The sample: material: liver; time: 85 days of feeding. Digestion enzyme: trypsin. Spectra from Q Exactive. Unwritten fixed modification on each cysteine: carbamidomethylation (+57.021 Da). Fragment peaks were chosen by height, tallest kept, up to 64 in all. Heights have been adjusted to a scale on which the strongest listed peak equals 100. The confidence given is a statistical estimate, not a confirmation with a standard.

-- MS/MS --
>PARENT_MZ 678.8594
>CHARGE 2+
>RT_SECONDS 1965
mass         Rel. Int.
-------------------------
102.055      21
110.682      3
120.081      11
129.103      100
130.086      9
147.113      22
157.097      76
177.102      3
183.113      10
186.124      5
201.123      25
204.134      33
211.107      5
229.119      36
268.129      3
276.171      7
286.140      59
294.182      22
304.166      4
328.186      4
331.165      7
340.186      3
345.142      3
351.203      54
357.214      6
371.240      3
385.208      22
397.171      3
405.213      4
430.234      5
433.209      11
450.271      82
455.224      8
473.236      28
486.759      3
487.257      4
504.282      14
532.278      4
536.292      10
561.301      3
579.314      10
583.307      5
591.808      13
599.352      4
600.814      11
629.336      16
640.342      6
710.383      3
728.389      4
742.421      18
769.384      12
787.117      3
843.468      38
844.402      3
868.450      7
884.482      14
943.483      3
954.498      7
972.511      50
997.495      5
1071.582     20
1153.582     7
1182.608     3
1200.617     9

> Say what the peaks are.
y1 (147.113), y2 (204.134), y5 (473.236), y6 (629.336), y7 (742.421), y8 (843.468), y9 (972.511), y9^2+ (486.759), y10 (1071.582), y10^2+ (536.292), y11 (1200.617), y11^2+ (600.814), b2 (157.097), b3 (286.140), b4 (385.208), b7 (728.389), b8 (884.482), b11 (1153.582), y1-NH3 (130.086), y2-H2O (186.124), y5-H2O (455.224), y9-H2O (954.498), y11-H2O (1182.608), y11-H2O^2+ (591.808), b3-H2O (268.129), a2 (129.103), a4 (357.214), internal VE-CO (201.123), internal VE-H2O (211.107), internal VE (229.119), internal VEV (328.186), internal TLR (371.240), E immonium (102.055)

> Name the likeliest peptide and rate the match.
GVEVETLRPGDGK
P(correct): 99%
Other candidates: none

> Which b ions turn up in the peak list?
b2, b3, b4, b7, b8 and b11.

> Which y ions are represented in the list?
y1, y2, y5, y6, y7, y8, y9, y10 and y11.

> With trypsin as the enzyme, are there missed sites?
None.